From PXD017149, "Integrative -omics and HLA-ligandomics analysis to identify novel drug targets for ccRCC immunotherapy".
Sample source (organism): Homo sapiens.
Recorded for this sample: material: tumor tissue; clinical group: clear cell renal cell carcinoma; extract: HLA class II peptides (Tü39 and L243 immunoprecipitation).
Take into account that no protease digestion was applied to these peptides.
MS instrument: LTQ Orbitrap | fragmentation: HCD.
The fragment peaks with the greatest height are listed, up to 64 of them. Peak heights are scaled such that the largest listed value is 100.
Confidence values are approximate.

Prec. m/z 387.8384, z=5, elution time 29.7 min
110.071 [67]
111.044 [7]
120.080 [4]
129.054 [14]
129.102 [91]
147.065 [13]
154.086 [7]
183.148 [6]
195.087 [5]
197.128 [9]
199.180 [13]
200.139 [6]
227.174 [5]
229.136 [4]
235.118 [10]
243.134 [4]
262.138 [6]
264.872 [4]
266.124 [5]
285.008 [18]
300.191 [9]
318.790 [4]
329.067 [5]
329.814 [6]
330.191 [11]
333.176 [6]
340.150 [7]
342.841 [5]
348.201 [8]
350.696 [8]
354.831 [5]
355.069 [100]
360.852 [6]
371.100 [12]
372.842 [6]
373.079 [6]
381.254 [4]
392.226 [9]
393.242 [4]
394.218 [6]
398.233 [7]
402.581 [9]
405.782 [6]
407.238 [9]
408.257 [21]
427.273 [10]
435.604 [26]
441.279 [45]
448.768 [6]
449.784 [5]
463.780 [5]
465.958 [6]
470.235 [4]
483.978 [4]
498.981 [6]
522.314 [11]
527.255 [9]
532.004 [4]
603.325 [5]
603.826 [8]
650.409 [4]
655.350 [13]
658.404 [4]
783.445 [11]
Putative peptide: HPLHSKIIIIKKGHAKD
Conf.: 99%
Elemental formula: C89H151N27O21
Theoretical neutral mass: 1934.1578 Da
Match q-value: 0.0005
Species: Homo sapiens
Observed mass: 1934.156 Da
Residues whose order the peaks leave open: H1-P2, S5-K6, K16-D17
Fragment ions:
110.071 → imm(H)
655.350 → y6+
783.445 → y7+
330.191 → b3-H2O+
235.118 → b2+
527.255 → y5+
392.226 → y7++
407.238 → b7++
348.201 → b3+
350.696 → b6++
398.233 → b7-H2O++
394.218 → int. KGHA
448.768 → y8++
262.138 → y2+
333.176 → y3+
266.124 → int. GHA
463.780 → b8++
470.235 → y4+
243.134 → b4++